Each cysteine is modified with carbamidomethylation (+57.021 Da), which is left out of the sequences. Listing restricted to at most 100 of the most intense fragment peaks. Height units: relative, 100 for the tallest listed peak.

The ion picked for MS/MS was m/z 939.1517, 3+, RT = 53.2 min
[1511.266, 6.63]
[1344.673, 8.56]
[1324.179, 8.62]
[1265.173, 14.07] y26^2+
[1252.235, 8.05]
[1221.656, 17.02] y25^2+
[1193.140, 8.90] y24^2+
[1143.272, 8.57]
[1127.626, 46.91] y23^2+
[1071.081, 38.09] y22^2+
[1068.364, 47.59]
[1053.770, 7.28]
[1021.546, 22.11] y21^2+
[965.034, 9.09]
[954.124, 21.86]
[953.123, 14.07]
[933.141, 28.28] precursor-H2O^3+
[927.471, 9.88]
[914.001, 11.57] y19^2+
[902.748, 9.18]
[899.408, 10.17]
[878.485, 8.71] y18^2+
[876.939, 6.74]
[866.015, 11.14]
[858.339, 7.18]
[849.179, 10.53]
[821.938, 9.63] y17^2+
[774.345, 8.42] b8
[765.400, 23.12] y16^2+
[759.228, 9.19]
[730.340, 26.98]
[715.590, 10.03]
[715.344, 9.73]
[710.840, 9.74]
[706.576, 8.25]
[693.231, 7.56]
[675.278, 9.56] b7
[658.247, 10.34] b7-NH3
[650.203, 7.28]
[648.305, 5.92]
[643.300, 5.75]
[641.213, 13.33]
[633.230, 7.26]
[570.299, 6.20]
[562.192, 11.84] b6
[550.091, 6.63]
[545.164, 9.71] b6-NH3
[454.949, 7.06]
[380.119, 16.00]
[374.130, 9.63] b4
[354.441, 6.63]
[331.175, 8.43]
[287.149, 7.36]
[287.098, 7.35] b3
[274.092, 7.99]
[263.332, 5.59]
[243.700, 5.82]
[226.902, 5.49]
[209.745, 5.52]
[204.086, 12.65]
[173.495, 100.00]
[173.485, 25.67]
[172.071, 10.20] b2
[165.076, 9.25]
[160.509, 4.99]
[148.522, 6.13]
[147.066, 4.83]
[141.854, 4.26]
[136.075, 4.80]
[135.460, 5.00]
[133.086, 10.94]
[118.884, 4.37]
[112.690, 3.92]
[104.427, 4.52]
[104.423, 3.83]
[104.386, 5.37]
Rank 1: NGDSGMLVNTALLPDAANSNITSIGGKGK
Estimated probability: 90%
PTMs: none
Monoisotopic mass: 2814.4182 Da
Error: +5.4 ppm
Neutral mass: 2814.433 Da

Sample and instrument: Digestion of the proteins employed trypsin. Tandem mass spectra were obtained on Orbitrap Fusion by means of HCD fragmentation.